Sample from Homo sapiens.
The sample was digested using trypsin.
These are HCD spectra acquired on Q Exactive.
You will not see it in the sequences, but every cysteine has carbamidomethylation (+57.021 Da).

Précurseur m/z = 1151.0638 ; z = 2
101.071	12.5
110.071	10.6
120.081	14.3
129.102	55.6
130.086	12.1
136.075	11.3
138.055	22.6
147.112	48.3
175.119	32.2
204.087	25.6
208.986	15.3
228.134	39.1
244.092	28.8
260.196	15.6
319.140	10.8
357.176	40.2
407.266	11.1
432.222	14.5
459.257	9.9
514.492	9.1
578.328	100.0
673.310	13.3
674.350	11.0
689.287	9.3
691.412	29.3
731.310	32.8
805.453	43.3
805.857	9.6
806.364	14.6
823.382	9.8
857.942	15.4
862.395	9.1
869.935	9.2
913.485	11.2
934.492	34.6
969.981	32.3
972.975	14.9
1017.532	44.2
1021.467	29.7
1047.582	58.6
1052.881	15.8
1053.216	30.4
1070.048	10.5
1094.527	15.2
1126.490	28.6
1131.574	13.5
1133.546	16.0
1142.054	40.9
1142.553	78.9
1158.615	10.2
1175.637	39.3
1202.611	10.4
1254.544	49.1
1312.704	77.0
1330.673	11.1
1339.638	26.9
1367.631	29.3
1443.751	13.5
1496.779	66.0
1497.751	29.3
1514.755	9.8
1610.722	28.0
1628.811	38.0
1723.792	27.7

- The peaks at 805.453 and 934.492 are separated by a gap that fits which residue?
  A residue mass of 129.043, that of glutamate (E), matches the observed gap of 129.039.

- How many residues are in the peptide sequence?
  Residue count: 19.

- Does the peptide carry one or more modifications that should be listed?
  Yes. Modification entry: oxidation on W8.

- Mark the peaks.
  147.112 = y1 | 260.196 = y2 | 407.266 = y3 | 578.328 = y5 | 691.412 = y6 | 805.453 = y7 | 934.492 = y8 | 1047.582 = y9 | 1175.637 = y10 | 1312.704 = y11 | 1514.755 = y12 | 1628.811 = y13 | 972.975 = y16^2 | 1094.527 = y18^2 | 228.134 = b2 | 357.176 = b3 | 673.310 = b6 | 1126.490 = b9 | 1254.544 = b10 | 1367.631 = b11 | 1610.722 = b13 | 805.857 = b13^2 | 1723.792 = b14 | 862.395 = b14^2 | 1021.467 = b17^2 | 129.102 = y1-H2O | 130.086 = y1-NH3 | 1158.615 = y10-NH3 | 1497.751 = y12-NH3 | 869.935 = y14-H2O^2 | 1339.638 = a11 | 1142.054 = precursor-H2O^2 | 1142.553 = precursor-NH3^2 | 244.092 = internal NE | 319.140 = internal GNF | 432.222 = internal IGNF | 101.071 = imm(Q) | 110.071 = imm(H) | 120.081 = imm(F) | 806.364 = b13^2+i

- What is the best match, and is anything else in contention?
  INESTQNW(ox)HQLENIGNFIK
Est. probability: 90%

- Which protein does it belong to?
  Calponin-1 (CNN1, P51911), residues 75 to 93.

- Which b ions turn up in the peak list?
  b2, b3, b6, b9, b10, b11, b13, b14 and b17.

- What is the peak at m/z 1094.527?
  The identity of the m/z 1094.527 peak is y18^2: the last 18 residues (NESTQNWHQLENIGNFIK), charge 2+.